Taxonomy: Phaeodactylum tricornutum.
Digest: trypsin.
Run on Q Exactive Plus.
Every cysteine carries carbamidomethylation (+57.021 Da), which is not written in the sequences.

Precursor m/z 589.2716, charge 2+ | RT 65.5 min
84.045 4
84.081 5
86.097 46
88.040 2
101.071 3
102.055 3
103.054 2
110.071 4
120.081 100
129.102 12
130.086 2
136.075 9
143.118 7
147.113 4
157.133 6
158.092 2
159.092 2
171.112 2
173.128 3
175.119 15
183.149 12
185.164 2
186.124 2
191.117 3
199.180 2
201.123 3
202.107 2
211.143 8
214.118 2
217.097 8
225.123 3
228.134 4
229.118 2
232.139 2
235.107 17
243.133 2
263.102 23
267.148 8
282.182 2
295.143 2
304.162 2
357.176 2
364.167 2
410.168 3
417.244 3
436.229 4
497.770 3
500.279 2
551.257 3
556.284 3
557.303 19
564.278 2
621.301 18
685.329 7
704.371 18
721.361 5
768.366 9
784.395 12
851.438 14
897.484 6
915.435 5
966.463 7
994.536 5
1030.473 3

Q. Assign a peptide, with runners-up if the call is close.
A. {"FDFFGM(ox)LER": "secure"}

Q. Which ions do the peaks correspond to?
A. 84.045 is immonium E-H2O, 86.097 is immonium L/I, 88.040 is immonium D, 102.055 is immonium E, 120.081 is immonium F, 158.092 is y1-NH3, 175.119 is y1, 225.123 is int(LE-H2O), 235.107 is a2, 243.133 is int(LE), 263.102 is b2, 267.148 is int(FF-CO), 295.143 is int(FF), 304.162 is y2, 410.168 is b3, 417.244 is y3, 500.279 is y4-CH4SO, 557.303 is y5-CH4SO, 564.278 is y4, 621.301 is y5, 704.371 is y6-CH4SO, 768.366 is y6, 851.438 is y7-CH4SO, 915.435 is y7, 966.463 is y8-CH4SO, 1030.473 is y8
Further peaks fit a co-eluting peptide: ALPLVEAFYR [z=2] - 282.182 is b3, 556.284 is y4, 685.329 is y5, 784.395 is y6, 897.484 is y7, 994.536 is y8